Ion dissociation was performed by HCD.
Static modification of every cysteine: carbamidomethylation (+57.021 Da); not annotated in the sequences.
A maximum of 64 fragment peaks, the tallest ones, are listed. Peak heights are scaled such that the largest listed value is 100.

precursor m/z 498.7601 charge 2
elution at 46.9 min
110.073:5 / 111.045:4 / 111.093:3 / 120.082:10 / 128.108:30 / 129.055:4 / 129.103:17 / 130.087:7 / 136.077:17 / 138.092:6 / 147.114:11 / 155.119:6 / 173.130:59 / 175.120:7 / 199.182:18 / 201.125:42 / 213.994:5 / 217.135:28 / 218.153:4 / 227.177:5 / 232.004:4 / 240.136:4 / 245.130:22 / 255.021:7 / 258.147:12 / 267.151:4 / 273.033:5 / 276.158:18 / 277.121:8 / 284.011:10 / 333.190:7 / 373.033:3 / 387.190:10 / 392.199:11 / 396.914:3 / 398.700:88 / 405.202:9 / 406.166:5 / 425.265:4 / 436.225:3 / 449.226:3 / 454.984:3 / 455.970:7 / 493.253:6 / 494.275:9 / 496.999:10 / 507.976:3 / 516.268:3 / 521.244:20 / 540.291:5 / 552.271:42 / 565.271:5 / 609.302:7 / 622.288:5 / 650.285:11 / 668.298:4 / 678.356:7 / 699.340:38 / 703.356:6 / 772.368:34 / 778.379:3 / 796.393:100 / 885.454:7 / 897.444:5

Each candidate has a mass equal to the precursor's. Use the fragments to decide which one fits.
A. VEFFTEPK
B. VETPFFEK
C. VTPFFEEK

Answer: C (VTPFFEEK). Count of matched b and y ions: 3 for A, 4 for B and 10 for C.

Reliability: 0.99
Peak identities: 796.39 [y6] | 398.70 [y6++] | 173.13 [a2] | 552.27 [y4] | 201.13 [b2] | 699.34 [y5] | 217.14 [int(PF-CO)] | 245.13 [int(PF)] | 521.24 [int(PFFE)] | 276.16 [y2] | 129.10 [y1-H2O] | 258.15 [y2-H2O] | 147.11 [y1] | 650.29 [int(PFFEE)] | 392.20 [int(PFF)] | 120.08 [imm(F)] | 387.19 [y3-H2O] | 405.20 [y3] | 277.12 [int(FE)] | 130.09 [y1-NH3] | 703.36 [b6-H2O] | 897.44 [y7] | 406.17 [int(FEE)] | 778.38 [y6-H2O] | 449.23 [y7++]